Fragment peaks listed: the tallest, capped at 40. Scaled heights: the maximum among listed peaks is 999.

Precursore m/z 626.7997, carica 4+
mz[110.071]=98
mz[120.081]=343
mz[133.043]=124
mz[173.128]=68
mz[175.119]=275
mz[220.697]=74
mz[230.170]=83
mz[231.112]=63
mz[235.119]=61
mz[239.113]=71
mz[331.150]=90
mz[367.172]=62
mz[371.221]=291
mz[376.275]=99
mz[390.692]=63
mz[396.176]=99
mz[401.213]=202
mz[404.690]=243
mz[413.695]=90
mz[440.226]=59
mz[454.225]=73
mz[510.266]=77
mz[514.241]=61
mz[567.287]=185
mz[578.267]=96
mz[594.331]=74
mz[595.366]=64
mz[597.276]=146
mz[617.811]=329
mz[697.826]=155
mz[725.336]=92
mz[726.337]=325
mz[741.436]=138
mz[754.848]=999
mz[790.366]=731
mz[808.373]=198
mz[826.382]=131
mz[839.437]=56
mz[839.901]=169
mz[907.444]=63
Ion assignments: 175.119 [y1 +R]; 401.213 [y3 +PE]; 741.436 [y6 +ALR]; 371.221 [y6++]; 510.266 [y8++ +YD]; 567.287 [y9++ +N]; 617.811 [y10++ +T]; 697.826 [y11++ +C(cam)]; 726.337 [y12++ +G]; 754.848 [y13++ +G]; 790.366 [y14++ +A]; 839.901 [y15++ +V]; 578.267 [b5]; 725.336 [b6 +F]; 826.382 [b7 +T]; 413.695 [b7++]; 839.437 [y7-NH3]; 331.150 [b3-H2O]; 808.373 [b7-H2O]; 404.690 [b7-H2O++]; 907.444 [b8-H2O]; 454.225 [b8-H2O++]; 235.119 [internal-PH]; 239.113 [internal-HT]; 367.172 [internal-HTQ]; 514.241 [internal-HTQF]; 110.071 [imm. H]; 120.081 [imm. F]; 133.043 [imm. C(cam)]
Possible identities:
#1 NPHTQFTVAGGC(cam)TNYDALRPER (near certain)
Precursor mass error: +1.4 ppm | Explained intensity: 87% | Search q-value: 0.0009 | From protein: Periplasmic [NiFe] hydrogenase large subunit (DQK91_07035, A0A6P1ZIP9) | Residues: 220-241 | Observed mass: 2503.170 Da

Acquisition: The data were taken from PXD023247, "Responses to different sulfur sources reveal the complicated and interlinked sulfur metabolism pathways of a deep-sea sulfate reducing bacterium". Derived from Oceanidesulfovibrio marinus. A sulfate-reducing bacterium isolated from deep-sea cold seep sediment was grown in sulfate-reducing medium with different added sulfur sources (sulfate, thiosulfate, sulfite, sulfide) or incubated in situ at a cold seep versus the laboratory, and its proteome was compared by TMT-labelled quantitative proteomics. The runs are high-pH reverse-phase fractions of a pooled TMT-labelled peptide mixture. Sample details: run type: fraction series; strain: CS1; material: cells. Protease: trypsin. Mass spectrometer Q Exactive Plus, fragmentation HCD.